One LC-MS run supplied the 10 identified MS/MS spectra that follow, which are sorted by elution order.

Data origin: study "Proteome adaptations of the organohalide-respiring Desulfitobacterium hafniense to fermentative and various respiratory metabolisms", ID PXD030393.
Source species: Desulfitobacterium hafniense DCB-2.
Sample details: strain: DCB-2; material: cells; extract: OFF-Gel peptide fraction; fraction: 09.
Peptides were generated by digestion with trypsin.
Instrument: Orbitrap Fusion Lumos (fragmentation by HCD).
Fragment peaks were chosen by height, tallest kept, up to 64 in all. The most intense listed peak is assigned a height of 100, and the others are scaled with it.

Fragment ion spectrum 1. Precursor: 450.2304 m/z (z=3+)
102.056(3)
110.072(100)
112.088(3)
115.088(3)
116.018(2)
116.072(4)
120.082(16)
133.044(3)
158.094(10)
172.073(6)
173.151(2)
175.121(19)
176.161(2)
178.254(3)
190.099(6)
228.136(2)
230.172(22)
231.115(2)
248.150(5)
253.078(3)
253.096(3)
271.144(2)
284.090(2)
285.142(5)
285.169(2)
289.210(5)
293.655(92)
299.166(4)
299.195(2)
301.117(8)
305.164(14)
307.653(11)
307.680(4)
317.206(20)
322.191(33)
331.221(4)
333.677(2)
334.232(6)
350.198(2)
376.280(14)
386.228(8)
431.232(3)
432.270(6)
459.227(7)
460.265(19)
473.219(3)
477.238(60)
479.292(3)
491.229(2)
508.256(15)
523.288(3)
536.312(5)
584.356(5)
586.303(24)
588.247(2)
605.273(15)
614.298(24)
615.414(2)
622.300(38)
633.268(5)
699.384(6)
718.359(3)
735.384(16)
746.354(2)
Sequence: (tmt)-SC(cam)HLNGEFR
P(correct): 0.99
Also possible: none close
Share of listed intensity explained: 66% | Backbone bonds with an ion: 7 of 8 | Neutral mass: 1347.669 Da | Order not fixed by the main ion series: G6-E7
Peak labels:
mz,ion
110.072,Imm-H
477.238,b2+
622.300,y5+
322.191,y2+
614.298,b3+
586.303,a3+
230.172,cleaved tag
317.206,b1+
175.121,y1+
735.384,y6+
120.082,Imm-F
605.273,y5-NH3+
508.256,y4+
305.164,y2-NH3+
307.653,b3++
158.094,y1-NH3+
301.117,int. NGE
459.227,b2-H2O+
172.073,int. NG
289.210,a1+
718.359,y6-NH3+
112.088,Imm-R-NH3
133.044,Imm-C(cam)
102.056,Imm-E
228.136,int. LN
491.229,y4-NH3+

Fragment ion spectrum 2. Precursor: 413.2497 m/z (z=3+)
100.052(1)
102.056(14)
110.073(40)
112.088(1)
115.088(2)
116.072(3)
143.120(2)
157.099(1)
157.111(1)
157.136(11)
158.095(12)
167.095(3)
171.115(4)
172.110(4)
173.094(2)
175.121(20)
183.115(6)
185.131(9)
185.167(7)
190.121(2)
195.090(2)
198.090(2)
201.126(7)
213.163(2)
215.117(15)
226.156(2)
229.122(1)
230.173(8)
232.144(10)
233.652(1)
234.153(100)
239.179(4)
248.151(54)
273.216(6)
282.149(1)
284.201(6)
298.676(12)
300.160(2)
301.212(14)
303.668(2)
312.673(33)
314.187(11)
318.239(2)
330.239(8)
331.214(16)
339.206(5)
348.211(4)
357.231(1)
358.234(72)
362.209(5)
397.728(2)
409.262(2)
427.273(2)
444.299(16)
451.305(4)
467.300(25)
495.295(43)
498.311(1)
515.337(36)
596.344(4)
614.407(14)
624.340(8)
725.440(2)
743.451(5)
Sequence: (tmt)-AGHEVALVGR
P(correct): 0.99
Also possible: none close
Share of listed intensity explained: 78% | Backbone bonds with an ion: 9 of 9 | Neutral mass: 1236.727 Da | Order not fixed by the main ion series: none
Peak labels:
mz,ion
358.234,b2+
248.151,b3++
495.295,b3+
110.073,Imm-H
515.337,y5+
312.673,b4++
467.300,a3+
175.121,y1+
444.299,y4+
331.214,y3+
215.117,y2-NH3+
301.212,b1+
102.056,Imm-E
614.407,y6+
158.095,y1-NH3+
157.136,int. AL-CO
314.187,y3-NH3+
232.144,y2+
185.131,int. AL
624.340,b4+
330.239,a2+
230.173,cleaved tag
185.167,int. LV-CO
201.126,int. EV-CO
284.201,int. VAL
273.216,a1+
362.209,b5++
743.451,y7+
171.115,int. VA
596.344,a4+
167.095,int. GH-CO
143.120,int. VA-CO
397.728,b6++
427.273,y4-NH3+
213.163,int. LV
195.090,int. GH
725.440,y7-H2O+
300.160,int. EVA
303.668,b4-H2O++
157.099,int. VG
229.122,int. EV
498.311,y5-NH3+
112.088,Imm-R-NH3
282.149,int. EVA-H2O
157.111,y1-H2O+

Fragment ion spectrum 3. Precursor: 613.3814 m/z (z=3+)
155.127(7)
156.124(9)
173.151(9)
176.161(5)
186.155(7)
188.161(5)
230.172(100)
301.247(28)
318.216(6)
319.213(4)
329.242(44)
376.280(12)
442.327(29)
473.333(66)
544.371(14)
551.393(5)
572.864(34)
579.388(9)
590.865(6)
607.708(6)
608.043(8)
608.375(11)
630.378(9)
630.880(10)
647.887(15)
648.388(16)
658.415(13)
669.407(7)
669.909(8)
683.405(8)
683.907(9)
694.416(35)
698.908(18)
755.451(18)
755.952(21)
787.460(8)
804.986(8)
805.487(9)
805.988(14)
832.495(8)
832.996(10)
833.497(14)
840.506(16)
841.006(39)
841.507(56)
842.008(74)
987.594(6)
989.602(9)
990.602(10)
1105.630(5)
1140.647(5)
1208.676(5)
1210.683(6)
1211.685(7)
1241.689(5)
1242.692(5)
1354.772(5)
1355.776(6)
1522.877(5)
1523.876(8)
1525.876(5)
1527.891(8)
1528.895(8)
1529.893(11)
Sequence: (tmt)-VLHDK(tmt)ENAPK(tmt)
P(correct): 0.99
Also possible: none close
Share of listed intensity explained: 56% | Backbone bonds with an ion: 9 of 9 | Neutral mass: 1837.122 Da | Order not fixed by the main ion series: none
Peak labels:
mz,ion
230.172,cleaved tag
473.333,y2+
329.242,b1+
694.416,b4+
572.864,y6++
442.327,b2+
301.247,a1+
755.952,y9++ isotope
755.451,y9++
698.908,y8++
648.388,b7++ isotope
647.887,b7++
544.371,y3+
658.415,y4+
376.280,y1+
608.375,precursor-NH3+++ 2nd isotope
630.880,y7++ isotope
683.907,b8++ isotope
630.378,y7++
579.388,b3+
683.405,b8++
787.460,y5+
608.043,precursor-NH3+++ isotope
590.865,b6++
607.708,precursor-NH3+++
551.393,a3+

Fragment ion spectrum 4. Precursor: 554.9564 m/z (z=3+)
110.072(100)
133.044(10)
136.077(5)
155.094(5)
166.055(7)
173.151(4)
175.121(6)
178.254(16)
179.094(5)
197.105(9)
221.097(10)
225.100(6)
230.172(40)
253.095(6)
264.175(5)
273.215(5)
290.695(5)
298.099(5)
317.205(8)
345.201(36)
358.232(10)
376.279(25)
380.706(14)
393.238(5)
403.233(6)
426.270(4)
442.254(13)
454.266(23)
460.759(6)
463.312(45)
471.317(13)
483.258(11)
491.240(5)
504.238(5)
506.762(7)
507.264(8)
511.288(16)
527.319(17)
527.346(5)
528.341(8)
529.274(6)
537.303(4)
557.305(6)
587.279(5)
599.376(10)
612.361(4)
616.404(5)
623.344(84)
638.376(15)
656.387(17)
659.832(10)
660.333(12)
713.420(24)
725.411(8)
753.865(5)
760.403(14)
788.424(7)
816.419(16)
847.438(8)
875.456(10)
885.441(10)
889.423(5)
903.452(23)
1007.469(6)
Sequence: (tmt)-DPLTC(cam)SHC(cam)SK(tmt)
P(correct): 0.99
Also possible: none close
Share of listed intensity explained: 65% | Backbone bonds with an ion: 8 of 9 | Neutral mass: 1661.847 Da | Order not fixed by the main ion series: L3-T4
Peak labels:
mz,ion
110.072,Imm-H
623.344,y3+
463.312,y2+
230.172,cleaved tag
345.201,b1+
376.279,y1+
903.452,b6+
656.387,b4+
816.419,b5+
638.376,b4-H2O+
760.403,y4+
380.706,y4++
442.254,b2+
660.333,y9++ isotope
885.441,b6-H2O+
133.044,Imm-C(cam)
875.456,a6+
659.832,y9++
197.105,int. SH-CO
847.438,y5+
317.205,a1+
788.424,a5+
225.100,int. SH
1007.469,y6+
527.346,a3+
298.099,int. HC(cam)
504.238,y6++

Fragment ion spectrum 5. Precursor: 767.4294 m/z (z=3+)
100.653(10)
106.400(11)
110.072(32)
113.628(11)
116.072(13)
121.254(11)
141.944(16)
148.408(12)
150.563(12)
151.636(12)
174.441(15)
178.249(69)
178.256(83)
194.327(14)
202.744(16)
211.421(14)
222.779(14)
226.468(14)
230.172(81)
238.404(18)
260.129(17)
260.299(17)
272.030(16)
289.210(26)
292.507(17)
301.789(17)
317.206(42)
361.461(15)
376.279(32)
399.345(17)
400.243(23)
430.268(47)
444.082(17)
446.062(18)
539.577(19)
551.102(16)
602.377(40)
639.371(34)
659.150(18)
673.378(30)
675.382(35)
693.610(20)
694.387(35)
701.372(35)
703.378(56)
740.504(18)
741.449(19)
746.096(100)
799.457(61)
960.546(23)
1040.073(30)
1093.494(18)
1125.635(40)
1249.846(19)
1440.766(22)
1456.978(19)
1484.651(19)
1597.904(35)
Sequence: (tmt)-SM(ox)PAAPIYVHETRPEK(tmt)
P(correct): 0.90
Also possible: none close
Share of listed intensity explained: 45% | Backbone bonds with an ion: 7 of 15 | Neutral mass: 2299.266 Da | Order not fixed by the main ion series: M2-A5, P6-I7, Y8-V9, H10-E11, T12-R13, P14-E15
Peak labels:
mz,ion
746.096,precursor-CH4SO+++
230.172,cleaved tag
799.457,y11++
703.378,b5+
430.268,y5++
317.206,b1+
602.377,y3+
1125.635,y7+
694.387,y9++
1597.904,y11+
639.371,b5-CH4SO+
110.072,Imm-H
376.279,y1+
289.210,a1+
400.243,b2-CH4SO+
741.449,y4-NH3+

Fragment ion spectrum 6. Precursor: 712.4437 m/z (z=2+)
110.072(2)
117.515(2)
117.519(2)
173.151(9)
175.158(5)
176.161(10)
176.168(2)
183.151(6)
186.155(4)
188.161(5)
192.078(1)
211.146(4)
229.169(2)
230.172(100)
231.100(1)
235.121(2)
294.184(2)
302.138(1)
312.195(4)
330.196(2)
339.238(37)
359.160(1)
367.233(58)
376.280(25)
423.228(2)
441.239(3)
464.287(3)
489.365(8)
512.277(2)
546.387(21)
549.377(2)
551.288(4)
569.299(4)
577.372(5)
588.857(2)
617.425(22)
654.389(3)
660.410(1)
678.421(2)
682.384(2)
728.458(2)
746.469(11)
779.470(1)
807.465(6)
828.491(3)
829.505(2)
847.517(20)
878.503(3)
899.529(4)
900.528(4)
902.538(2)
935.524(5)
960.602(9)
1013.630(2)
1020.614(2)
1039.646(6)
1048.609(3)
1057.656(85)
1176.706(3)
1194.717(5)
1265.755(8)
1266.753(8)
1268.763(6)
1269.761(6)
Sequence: (tmt)-HPLTEAGIK(tmt)
P(correct): 0.99
Also possible: none close
Share of listed intensity explained: 81% | Backbone bonds with an ion: 8 of 8 | Neutral mass: 1422.873 Da | Order not fixed by the main ion series: none
Peak labels:
mz,ion
230.172,cleaved tag
1057.656,y8+
367.233,b1+
339.238,a1+
376.280,y1+
617.425,y4+
546.387,y3+
847.517,y6+
746.469,y5+
960.602,y7+
489.365,y2+
183.151,int. PL-CO
807.465,b5+
1039.646,y8-H2O+
935.524,b7+
577.372,b3+
211.146,int. PL
569.299,int. PLTEAG
312.195,int. PLT
441.239,int. PLTE
878.503,b6+
464.287,b2+
1048.609,b8+
678.421,b4+
728.458,y5-H2O+
549.377,a3+
294.184,int. PLT-H2O
110.072,Imm-H
512.277,int. PLTEA
829.505,y6-H2O+
1020.614,a8+
302.138,int. TEA
660.410,b4-H2O+
231.100,int. TE
779.470,a5+
359.160,int. TEAG

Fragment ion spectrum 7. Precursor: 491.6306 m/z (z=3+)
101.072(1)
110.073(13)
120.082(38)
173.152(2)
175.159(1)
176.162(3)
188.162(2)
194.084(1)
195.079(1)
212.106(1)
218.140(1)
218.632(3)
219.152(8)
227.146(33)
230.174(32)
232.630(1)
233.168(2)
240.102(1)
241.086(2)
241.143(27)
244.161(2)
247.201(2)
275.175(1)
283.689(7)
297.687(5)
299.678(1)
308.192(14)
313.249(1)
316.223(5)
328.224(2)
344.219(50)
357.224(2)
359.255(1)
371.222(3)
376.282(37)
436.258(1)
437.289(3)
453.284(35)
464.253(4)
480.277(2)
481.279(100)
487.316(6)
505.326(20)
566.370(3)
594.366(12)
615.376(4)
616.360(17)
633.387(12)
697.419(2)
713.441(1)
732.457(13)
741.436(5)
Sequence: (tmt)-NHIFVQEK(tmt)
P(correct): 0.99
Also possible: none close
Share of listed intensity explained: 84% | Backbone bonds with an ion: 7 of 7 | Neutral mass: 1471.870 Da | Order not fixed by the main ion series: none
Peak labels:
mz,ion
481.279,b2+
344.219,b1+
120.082,Imm-F
376.282,y1+
453.284,a2+
230.174,cleaved tag
241.143,b2++
505.326,y2+
616.360,y3-NH3+
308.192,y3-H2O++
732.457,y4+
110.073,Imm-H
633.387,y3+
594.366,b3+
487.316,y2-H2O+
741.436,b4+
297.687,b3++
316.223,a1+
464.253,b2-NH3+
615.376,y3-H2O+
566.370,a3+
371.222,b4++
244.161,y2-H2O++
713.441,a4+
359.255,y1-NH3+
232.630,b2-NH3++
101.072,Imm-Q

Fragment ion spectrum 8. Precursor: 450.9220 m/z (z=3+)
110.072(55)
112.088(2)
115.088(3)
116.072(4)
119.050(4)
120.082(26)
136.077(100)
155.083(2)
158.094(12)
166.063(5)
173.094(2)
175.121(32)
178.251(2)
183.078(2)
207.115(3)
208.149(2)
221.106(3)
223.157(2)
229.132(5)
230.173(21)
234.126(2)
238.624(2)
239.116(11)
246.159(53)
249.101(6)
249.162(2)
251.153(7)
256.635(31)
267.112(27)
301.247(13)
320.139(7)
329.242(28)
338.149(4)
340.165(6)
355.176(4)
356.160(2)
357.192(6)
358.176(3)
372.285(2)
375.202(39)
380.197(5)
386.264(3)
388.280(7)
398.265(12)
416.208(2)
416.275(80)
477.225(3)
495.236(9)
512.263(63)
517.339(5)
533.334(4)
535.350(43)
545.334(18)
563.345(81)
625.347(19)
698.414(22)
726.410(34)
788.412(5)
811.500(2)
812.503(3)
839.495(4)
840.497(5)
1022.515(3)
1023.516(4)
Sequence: (tmt)-VSFYIHEAR
P(correct): 0.99
Also possible: none close
Share of listed intensity explained: 92% | Backbone bonds with an ion: 8 of 8 | Neutral mass: 1349.744 Da | Order not fixed by the main ion series: none
Peak labels:
mz,ion
136.077,Imm-Y
563.345,b3+
416.275,b2+
512.263,y4+
110.072,Imm-H
246.159,y2+
535.350,a3+
375.202,y3+
726.410,b4+
175.121,y1+
256.635,y4++
329.242,b1+
267.112,int. HE
120.082,Imm-F
698.414,a4+
230.173,cleaved tag
625.347,y5+
545.334,b3-H2O+
301.247,a1+
398.265,b2-H2O+
158.094,y1-NH3+
239.116,int. HE-CO
495.236,y4-NH3+
388.280,a2+
251.153,int. IH
320.139,int. HEA-H2O
357.192,y3-H2O+
249.101,int. HE-H2O
788.412,y6+
229.132,y2-NH3+
380.197,int. IHE
839.495,b5+
338.149,int. HEA
358.176,y3-NH3+
1022.515,y8+
112.088,Imm-R-NH3
223.157,int. IH-CO
811.500,a5+

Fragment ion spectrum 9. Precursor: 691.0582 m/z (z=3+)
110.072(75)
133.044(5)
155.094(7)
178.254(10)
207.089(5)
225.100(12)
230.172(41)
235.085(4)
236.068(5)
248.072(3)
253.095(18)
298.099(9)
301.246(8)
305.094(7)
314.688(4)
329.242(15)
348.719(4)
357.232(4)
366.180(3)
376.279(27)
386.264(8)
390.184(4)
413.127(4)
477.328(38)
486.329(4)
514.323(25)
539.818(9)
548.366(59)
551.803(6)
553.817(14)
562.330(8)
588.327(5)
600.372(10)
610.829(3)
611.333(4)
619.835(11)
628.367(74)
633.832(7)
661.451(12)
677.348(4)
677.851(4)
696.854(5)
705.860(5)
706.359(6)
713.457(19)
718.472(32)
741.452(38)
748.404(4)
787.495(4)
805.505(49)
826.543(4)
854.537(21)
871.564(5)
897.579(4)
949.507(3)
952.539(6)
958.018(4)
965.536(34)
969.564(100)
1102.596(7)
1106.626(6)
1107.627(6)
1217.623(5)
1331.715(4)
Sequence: (tmt)-VGQNILDHC(cam)SGIATK(tmt)
P(correct): 0.99
Also possible: none close
Share of listed intensity explained: 88% | Backbone bonds with an ion: 14 of 14 | Neutral mass: 2070.153 Da | Order not fixed by the main ion series: none
Peak labels:
mz,ion
969.564,b7+
110.072,Imm-H
628.367,b4+
548.366,y3+
805.505,y6+
230.172,cleaved tag
477.328,y2+
741.452,b5+
965.536,y7+
718.472,y5+
376.279,y1+
514.323,b3+
854.537,b6+
713.457,a5+
253.095,int. DH
329.242,b1+
553.817,b8++
661.451,y4+
225.100,int. DH-CO
600.372,a4+
298.099,int. HC(cam)
301.246,a1+
386.264,b2+
633.832,b9++
305.094,int. C(cam)SG
1102.596,y8+
551.803,y8++
706.359,b11++ isotope
952.539,b7-NH3+
1107.627,b8+ isotope
1106.626,b8+
705.860,b11++
1217.623,y9+
696.854,b11-H2O++
133.044,Imm-C(cam)
677.851,b10++ isotope
787.495,y6-H2O+
486.329,a3+
413.127,int. DHC(cam)
677.348,b10++
826.543,a6+
248.072,int. C(cam)S
366.180,int. LDH

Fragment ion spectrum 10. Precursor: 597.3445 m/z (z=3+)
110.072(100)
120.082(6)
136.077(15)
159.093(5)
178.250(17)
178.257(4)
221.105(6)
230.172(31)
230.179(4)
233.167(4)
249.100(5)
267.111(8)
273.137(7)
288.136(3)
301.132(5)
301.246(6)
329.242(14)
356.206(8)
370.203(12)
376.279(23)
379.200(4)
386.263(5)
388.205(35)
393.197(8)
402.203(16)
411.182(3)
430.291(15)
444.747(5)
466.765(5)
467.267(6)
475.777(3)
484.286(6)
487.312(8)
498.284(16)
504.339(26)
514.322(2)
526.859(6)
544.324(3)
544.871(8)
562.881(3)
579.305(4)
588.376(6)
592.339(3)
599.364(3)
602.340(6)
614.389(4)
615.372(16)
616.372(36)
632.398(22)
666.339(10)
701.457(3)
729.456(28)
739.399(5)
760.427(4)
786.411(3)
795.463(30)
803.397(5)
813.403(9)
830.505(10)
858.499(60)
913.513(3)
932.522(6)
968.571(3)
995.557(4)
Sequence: (tmt)-VTWLEHYQQK(tmt)
P(correct): 0.99
Also possible: none close
Share of listed intensity explained: 69% | Backbone bonds with an ion: 9 of 9 | Neutral mass: 1789.012 Da | Order not fixed by the main ion series: none
Peak labels:
mz,ion
110.072,Imm-H
858.499,b5+
616.372,b3+
230.172,cleaved tag
795.463,y4+
729.456,b4+
504.339,y2+
376.279,y1+
632.398,y3+
615.372,y3-NH3+
498.284,b6++
136.077,Imm-Y
430.291,b2+
329.242,b1+
830.505,a5+
267.111,int. EH
487.312,y2-NH3+
273.137,int. HY-CO
301.246,a1+
932.522,y5+
588.376,a3+
249.100,int. EH-H2O
466.765,y5++
159.093,Imm-W
301.132,int. HY
995.557,b6+
614.389,y3-H2O+
288.136,int. TW
701.457,a4+